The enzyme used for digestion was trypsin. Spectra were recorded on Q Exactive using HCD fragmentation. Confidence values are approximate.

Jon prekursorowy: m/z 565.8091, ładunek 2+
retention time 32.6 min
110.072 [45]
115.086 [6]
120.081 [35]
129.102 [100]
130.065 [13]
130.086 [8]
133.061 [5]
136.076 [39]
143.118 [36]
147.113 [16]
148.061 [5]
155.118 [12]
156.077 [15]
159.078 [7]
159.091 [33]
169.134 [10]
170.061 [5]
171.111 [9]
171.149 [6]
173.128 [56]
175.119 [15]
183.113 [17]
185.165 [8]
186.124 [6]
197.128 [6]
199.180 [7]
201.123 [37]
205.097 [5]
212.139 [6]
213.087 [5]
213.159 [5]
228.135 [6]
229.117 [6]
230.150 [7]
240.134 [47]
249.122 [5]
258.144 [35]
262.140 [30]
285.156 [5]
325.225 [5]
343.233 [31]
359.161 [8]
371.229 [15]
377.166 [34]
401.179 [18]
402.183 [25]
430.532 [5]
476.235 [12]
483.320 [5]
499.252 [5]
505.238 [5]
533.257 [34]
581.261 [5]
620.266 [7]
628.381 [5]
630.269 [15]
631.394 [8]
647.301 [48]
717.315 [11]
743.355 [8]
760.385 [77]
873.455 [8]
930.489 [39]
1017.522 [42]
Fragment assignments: y1 +K (147.113), y2 +D (262.140), y3 +D (377.166), y4 +V (476.235), y5 +G (533.257), y6 +N (647.301), y7 +L (760.385), y9 +GI (930.489), y10 +S (1017.522), b2 +LS (201.123), b3 +G (258.144), b4 +I (371.229), y1-18 (129.102), y1-17 (130.086), y6-17 (630.269), y7-17 (743.355), b2-18 (183.113), b3-18 (240.134), a2 (173.128), a3 (230.150), a4 (343.233), int GI-28 (143.118), int GI (171.111), int LN (228.135), int LNG (285.156)
Match: LSGILNGVDDK
Reliability: firm
Mods: none; Calculated monoisotopic mass: 1129.5979 Da; Precursor error: +5.1 ppm; Backbone bonds with an ion: 10 of 10; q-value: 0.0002; Observed mass: 1129.604 Da